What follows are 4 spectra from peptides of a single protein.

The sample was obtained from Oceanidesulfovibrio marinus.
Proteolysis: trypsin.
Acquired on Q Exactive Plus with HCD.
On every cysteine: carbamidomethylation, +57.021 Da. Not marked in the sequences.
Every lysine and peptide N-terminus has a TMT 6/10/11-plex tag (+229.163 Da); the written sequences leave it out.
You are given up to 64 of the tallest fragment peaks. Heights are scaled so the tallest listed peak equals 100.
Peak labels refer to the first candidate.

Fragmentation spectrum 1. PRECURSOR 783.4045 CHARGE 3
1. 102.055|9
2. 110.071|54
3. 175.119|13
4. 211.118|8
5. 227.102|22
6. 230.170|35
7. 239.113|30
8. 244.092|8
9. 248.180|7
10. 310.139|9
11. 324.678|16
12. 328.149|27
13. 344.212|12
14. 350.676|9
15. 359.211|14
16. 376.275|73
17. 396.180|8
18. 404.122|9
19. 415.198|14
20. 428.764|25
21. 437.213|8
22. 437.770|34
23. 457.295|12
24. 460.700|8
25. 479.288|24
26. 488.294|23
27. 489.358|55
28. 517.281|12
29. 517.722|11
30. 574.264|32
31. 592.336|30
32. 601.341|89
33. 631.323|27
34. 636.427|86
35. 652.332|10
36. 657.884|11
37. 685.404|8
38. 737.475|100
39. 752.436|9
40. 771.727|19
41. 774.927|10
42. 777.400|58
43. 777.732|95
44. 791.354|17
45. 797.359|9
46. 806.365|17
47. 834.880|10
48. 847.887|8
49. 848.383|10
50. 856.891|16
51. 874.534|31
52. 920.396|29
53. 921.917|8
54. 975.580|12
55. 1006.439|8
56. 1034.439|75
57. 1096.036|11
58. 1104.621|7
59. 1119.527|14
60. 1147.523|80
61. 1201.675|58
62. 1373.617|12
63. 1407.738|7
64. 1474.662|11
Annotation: [(737.475, "y4"), (777.732, "parent-NH3^3"), (601.341, "y8^2"), (636.427, "y3"), (1147.523, "b8"), (1034.439, "b7"), (376.275, "y1"), (777.400, "parent-H2O^3"), (1201.675, "y8"), (489.358, "y2"), (110.071, "imm(H)"), (230.170, "tag ion"), (437.770, "y5^2"), (874.534, "y5"), (239.113, "int(TH)"), (592.336, "y8-H2O^2"), (920.396, "b6"), (631.323, "b4"), (328.149, "int(PET)"), (428.764, "y5-H2O^2"), (479.288, "y6-H2O^2"), (488.294, "y6^2"), (227.102, "int(PE)"), (791.354, "b5"), (806.365, "b12^2"), (856.891, "b13^2"), (1119.527, "a8"), (359.211, "b1"), (517.281, "b3"), (975.580, "y6"), (1373.617, "b10"), (1474.662, "b11"), (657.884, "y9^2"), (848.383, "b13-NH3^2"), (310.139, "int(PET-H2O)"), (797.359, "b12-H2O^2"), (404.122, "int(NCE)"), (102.055, "imm(E)"), (244.092, "int(EN)"), (211.118, "int(TH-CO)"), (847.887, "b13-H2O^2"), (921.917, "b14-NH3^2"), (1006.439, "a7"), (1104.621, "y7")]
Ranking: {"EGTNCENLPETHTFLK": 0.99}

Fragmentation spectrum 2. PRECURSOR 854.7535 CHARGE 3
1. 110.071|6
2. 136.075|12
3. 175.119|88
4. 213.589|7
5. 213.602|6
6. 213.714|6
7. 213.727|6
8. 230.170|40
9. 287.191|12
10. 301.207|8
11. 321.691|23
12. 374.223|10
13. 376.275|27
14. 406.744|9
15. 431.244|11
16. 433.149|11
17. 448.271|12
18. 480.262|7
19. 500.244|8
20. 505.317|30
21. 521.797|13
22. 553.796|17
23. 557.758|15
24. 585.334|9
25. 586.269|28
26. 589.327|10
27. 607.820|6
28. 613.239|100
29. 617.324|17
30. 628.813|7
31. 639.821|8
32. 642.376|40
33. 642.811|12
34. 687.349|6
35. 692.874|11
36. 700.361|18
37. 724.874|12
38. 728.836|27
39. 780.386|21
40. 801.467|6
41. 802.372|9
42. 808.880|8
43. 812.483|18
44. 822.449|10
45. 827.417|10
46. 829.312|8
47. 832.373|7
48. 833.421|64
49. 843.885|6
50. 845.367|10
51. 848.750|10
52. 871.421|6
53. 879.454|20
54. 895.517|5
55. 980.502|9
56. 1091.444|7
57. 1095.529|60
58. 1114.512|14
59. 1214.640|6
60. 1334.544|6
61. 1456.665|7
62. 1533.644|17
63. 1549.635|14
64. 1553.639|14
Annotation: [(833.421, "parent-CH4SO^3"), (642.376, "y3"), (230.170, "tag ion"), (505.317, "y2"), (586.269, "b9^2"), (376.275, "y1"), (728.836, "b12^2"), (321.691, "y3^2"), (812.483, "y5"), (700.361, "b4"), (553.796, "y7^2"), (557.758, "b8^2"), (1114.512, "b8"), (521.797, "y7-CH4SO^2"), (448.271, "b2"), (724.874, "y11^2"), (642.811, "b10^2"), (692.874, "y11-CH4SO^2"), (848.750, "parent-H2O^3"), (406.744, "y5^2"), (802.372, "b13^2"), (585.334, "b3"), (639.821, "y9^2"), (500.244, "b7^2"), (301.207, "b1"), (480.262, "y6^2"), (1456.665, "b12"), (607.820, "y9-CH4SO^2"), (110.071, "imm(H)"), (1214.640, "y9-CH4SO"), (871.421, "b6"), (895.517, "y6-CH4SO")]
Ranking: {"AFHDGNQDGLGDFM[Oxidation]GLHEK": 0.99}
Further peaks fit a co-eluting peptide: GSGWYVTDYCDR (2+, m/z 854.39): y1 175.119, b2 374.223, b3 431.244, y4 613.239, b4 617.324, b5 780.386, y6 829.312, b6 879.454, b7 980.502, y8 1091.444, b8 1095.529, y10 1334.544, b11 1533.644

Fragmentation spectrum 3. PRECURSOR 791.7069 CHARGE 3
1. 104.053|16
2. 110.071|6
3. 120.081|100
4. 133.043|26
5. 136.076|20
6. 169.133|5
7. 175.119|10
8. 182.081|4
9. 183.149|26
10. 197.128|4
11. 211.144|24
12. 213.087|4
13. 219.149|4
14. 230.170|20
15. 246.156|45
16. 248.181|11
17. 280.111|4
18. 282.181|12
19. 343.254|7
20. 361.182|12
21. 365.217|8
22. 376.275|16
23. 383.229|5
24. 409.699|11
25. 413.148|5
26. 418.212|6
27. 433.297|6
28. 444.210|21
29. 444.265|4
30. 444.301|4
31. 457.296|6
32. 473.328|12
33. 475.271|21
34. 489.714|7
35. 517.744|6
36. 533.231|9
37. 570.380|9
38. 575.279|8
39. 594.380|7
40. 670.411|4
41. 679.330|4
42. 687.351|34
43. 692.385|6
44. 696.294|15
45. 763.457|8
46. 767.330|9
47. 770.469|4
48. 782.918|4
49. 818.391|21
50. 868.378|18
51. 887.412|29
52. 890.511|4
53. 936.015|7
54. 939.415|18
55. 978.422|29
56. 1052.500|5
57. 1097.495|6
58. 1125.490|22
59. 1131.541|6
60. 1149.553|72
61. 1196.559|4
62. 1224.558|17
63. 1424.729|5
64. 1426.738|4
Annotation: [(120.081, "imm(F)"), (1149.553, "y11"), (246.156, "y2"), (687.351, "b5"), (978.422, "b7"), (183.149, "int(PL-CO)"), (133.043, "imm(C(cam))"), (211.144, "int(PL)"), (1125.490, "b8"), (818.391, "b6"), (475.271, "b3"), (136.076, "imm(Y)"), (230.170, "tag ion"), (939.415, "y9"), (868.378, "y8"), (1224.558, "b9"), (104.053, "imm(M)"), (696.294, "y6"), (282.181, "int(PLA)"), (361.182, "y3"), (175.119, "y1"), (767.330, "y7"), (533.231, "y5"), (575.279, "y11^2"), (517.744, "y10-H2O^2"), (1097.495, "a8"), (1131.541, "y11-H2O"), (169.133, "int(VP-CO)"), (1052.500, "y10"), (383.229, "int(PLAT)"), (213.087, "int(PD)"), (197.128, "int(VP)"), (1196.559, "a9")]
Ranking: {"SGTPDMCFVPLATAYGDDAR": 0.99}

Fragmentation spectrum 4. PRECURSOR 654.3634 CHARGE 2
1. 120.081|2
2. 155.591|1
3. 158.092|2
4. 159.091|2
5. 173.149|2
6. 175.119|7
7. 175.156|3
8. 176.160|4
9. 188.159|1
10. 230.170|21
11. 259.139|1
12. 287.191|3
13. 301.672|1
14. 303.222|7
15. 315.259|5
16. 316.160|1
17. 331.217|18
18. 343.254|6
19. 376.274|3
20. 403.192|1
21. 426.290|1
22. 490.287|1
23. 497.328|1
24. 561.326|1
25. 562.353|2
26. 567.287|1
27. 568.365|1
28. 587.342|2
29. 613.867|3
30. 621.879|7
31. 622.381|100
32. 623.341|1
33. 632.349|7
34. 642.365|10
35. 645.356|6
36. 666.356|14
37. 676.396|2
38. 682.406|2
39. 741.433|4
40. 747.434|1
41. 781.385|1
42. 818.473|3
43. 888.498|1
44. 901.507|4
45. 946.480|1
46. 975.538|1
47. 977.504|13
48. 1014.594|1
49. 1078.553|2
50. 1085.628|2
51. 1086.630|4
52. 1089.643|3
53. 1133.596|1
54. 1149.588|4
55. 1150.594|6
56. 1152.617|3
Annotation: [(230.170, "tag ion"), (331.217, "b1"), (666.356, "y6"), (977.504, "y9"), (642.365, "b4"), (175.119, "y1"), (303.222, "a1"), (645.356, "parent-H2O^2"), (741.433, "b5"), (158.092, "y1-NH3"), (120.081, "imm(F)"), (316.160, "y3-NH3"), (888.498, "b6"), (1133.596, "b9"), (781.385, "y7"), (567.287, "y5"), (403.192, "y4-NH3"), (259.139, "y2-NH3"), (975.538, "b7")]
Ranking: {"TPVDVFSGTR": 0.99}
Further peaks fit a co-eluting peptide: LM[Oxidation]AANWK (2+, m/z 654.38): y1 376.274, b2 490.287, b3 561.326, y2 562.353, y3 676.396, y4 747.434, y5 818.473

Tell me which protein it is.
maltose alpha-D-glucosyltransferase (treS, A0A6P1ZK20).

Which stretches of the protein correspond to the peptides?
AFHDGNQDGLGDFMGLHEK (27-45), EGTNCENLPETHTFLK (219-234), TPVDVFSGTR (517-526), SGTPDMCFVPLATAYGDDAR (632-651).

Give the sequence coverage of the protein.
Of 1110 residues, they cover 65 (6%).